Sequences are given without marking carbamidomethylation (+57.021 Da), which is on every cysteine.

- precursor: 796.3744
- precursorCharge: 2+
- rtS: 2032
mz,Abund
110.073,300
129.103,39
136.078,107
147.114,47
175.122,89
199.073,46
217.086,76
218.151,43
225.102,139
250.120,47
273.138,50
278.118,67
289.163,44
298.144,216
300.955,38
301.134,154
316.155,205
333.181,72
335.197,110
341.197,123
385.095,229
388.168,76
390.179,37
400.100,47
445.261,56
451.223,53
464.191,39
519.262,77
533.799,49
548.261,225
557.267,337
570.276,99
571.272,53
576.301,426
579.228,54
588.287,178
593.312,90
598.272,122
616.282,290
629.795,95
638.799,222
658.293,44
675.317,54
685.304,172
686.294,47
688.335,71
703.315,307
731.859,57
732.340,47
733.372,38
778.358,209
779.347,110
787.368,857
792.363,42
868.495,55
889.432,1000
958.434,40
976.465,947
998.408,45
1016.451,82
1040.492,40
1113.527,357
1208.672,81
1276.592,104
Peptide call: ESVYHSPTDMGVNR (99%)
Chemical formula: C66H102N20O24S; Theoretical neutral mass: 1590.7097 Da; Error: +15.4 ppm; Bonds covered: 9 of 13; Source protein: DUF1846 domain-containing protein (BTBSAS_50129, A0A1D2LNM7); Order not shown by the fragments: E1-S2, P7-D9, G11-V12
Fragment annotation:
110.073  imm(H)
136.078  imm(Y)
175.122  y1+
199.073  b2-H2O+
217.086  b2+
225.102  internal-HS
273.138  internal-YH-CO
289.163  y2+
298.144  b3-H2O+
301.134  internal-YH
316.155  b3+
388.168  internal-YHS
445.261  y4+
548.261  y10-H2O++
557.267  y10++
576.301  y5+
588.287  a5+
598.272  b5-H2O+
616.282  b5+
629.795  y11-H2O++
638.799  y11++
675.317  a6+
685.304  b6-H2O+
688.335  y12++
703.315  b6+
787.368  precursor-H2O++
889.432  y8+
976.465  y9+
1016.451  b9+
1113.527  y10+
1276.592  y11+

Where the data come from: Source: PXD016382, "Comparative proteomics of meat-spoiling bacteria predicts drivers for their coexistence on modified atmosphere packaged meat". Conditions of this sample: material: bacterial cells; medium: meat simulation medium; time: exponential growth phase. Cleavage enzyme: trypsin. Note that the data were acquired on Q Exactive HF-X with HCD fragmentation.